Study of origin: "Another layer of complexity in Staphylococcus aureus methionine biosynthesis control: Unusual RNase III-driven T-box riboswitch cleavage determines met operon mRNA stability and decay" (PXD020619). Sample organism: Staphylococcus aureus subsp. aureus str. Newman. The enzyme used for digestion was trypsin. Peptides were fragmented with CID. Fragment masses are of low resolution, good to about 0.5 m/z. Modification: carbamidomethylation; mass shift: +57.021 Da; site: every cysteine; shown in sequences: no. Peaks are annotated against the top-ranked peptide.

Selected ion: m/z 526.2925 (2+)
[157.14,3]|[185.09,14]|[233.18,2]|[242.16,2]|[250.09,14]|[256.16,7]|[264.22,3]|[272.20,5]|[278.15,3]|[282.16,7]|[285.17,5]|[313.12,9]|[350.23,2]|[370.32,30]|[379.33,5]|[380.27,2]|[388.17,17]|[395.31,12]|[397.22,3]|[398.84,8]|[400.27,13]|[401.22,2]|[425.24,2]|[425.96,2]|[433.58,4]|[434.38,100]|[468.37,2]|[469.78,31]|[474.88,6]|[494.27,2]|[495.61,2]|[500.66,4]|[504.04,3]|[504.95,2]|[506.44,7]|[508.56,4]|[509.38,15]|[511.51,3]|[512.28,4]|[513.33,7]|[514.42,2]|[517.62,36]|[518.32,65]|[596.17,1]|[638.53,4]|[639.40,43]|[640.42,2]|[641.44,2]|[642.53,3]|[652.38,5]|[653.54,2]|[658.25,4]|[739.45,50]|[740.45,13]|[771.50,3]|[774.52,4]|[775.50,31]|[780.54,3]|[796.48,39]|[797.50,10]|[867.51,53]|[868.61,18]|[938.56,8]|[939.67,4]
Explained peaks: 272.20: y2 +SR(+10), 400.27: y3 +Q, 513.33: y4 +I, 642.53: y5 +E, 739.45: y6 +P, 370.32: y6++, 796.48: y7 +G, 398.84: y7++, 867.51: y8 +A, 434.38: y8++, 938.56: y9 +A, 469.78: y9++, 256.16: b3 +IAA, 313.12: b4 +G, 652.38: b7 +PEI, 780.54: b8 +Q, 157.14: a2, 285.17: a4, 185.09: y1 or b2, 517.62: parent-H2O++, 401.22: y3 M+1, 514.42: y4 M+1, 653.54: b7 M+1, 740.45: y6 M+1, 797.50: y7 M+1, 868.61: y8 M+1, 939.67: y9 M+1
Proposed sequence: IAAGPEIQSR(+10)
ID confidence: near certain
Molecular formula: C38[13C]6H76N10[15N]4O15 | Protein match: Ribonuclease J 2 (rnj2, Q99UJ7) | Position in protein: 482-491 | Species: Staphylococcus aureus | Measured neutral mass: 1050.570 Da | Stretches of unproven order: S9-R10